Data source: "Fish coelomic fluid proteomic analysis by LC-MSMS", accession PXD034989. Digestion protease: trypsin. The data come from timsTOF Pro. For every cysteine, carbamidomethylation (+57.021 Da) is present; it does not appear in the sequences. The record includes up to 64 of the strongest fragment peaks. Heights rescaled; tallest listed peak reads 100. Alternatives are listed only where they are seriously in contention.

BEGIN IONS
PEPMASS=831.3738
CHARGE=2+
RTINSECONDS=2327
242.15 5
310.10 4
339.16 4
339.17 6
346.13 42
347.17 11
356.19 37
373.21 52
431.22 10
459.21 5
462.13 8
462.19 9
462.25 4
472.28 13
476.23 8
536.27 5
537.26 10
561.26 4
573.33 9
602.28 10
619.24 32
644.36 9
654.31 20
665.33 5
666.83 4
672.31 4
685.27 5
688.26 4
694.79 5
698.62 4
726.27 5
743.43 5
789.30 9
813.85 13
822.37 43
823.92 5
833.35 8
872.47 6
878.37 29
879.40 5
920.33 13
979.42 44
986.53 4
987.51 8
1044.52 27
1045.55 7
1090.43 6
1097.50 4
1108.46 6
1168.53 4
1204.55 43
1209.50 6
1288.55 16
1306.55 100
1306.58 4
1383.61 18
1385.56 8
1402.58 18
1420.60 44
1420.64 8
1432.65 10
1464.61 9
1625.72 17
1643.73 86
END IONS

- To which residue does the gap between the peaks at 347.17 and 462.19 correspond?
  The spacing of 115.02 matches aspartate (D), whose residue mass is 115.03.

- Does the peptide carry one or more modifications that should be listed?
  The answer is no.

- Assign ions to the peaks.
  242.15 = b2+; 339.16 = b3-NH3+; 347.17 = y3+; 356.19 = b3+; 462.19 = y4+; 536.27 = b5-H2O+; 537.26 = b5-NH3+; 561.26 = y5+; 665.33 = b6-H2O+; 822.37 = prec-H2O++; 878.37 = y8+; 979.42 = y9+; 1090.43 = y10-H2O+; 1108.46 = y10+; 1209.50 = y11+; 1288.55 = y12-H2O+; 1306.55 = y12+; 1402.58 = y13-H2O+; 1420.60 = y13+

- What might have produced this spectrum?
  QLNPTETGEMVDGDR
ID confidence: secure